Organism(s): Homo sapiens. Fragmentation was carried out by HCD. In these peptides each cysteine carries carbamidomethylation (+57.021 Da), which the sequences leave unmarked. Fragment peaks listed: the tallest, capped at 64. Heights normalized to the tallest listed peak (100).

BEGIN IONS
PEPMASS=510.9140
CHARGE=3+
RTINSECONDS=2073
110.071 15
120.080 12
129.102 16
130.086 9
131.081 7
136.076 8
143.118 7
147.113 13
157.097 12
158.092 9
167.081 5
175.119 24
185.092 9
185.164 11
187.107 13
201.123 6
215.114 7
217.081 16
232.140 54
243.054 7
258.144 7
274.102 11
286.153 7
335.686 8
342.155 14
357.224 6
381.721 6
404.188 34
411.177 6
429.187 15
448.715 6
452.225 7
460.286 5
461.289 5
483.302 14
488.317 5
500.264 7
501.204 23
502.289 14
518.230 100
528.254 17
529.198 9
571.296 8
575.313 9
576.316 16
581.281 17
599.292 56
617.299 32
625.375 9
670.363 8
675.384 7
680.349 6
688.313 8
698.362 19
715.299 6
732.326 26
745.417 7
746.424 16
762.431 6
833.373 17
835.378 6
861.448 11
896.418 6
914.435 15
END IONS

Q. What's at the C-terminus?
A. Arginine [R].

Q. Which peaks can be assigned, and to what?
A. y1 +R at 175.119 | y2 +G at 232.140 | y4 +GD at 404.188 | y5 +N at 518.230 | y6 +V at 617.299 | y7 +D at 732.326 | y8 +T at 833.373 | b3 +FGH at 342.155 | b4 +S at 429.187 | b5 +V at 528.254 | b6 +A at 599.292 | b7 +V at 698.362 | b9 +TD at 914.435 | y1-NH3 at 158.092 | y2-NH3 at 215.114 | y5-NH3 at 501.204 | y7-NH3 at 715.299 | b4-H2O at 411.177 | b6-H2O at 581.281 | b7-H2O at 680.349 | b9-H2O at 896.418 | b9-H2O^2+ at 448.715 | a5 at 500.264 | a6 at 571.296 | a7 at 670.363 | internal-SV at 187.107 | internal-VT at 201.123 | internal-TD at 217.081 | internal-SVA at 258.144 | Imm-H at 110.071 | Imm-F at 120.080

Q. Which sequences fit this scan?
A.
* FGHSVAVTDVNGDGR | 99%

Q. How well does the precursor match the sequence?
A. By calculation the m/z is 510.9147, which means an error of -1.4 ppm.

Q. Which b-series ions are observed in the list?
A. b3, b4, b5, b6, b7 and b9.

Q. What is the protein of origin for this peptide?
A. Integrin alpha-IIb (ITGA2B, P08514), residues 320 to 334.

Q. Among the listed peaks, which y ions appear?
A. y1, y2, y4, y5, y6, y7 and y8.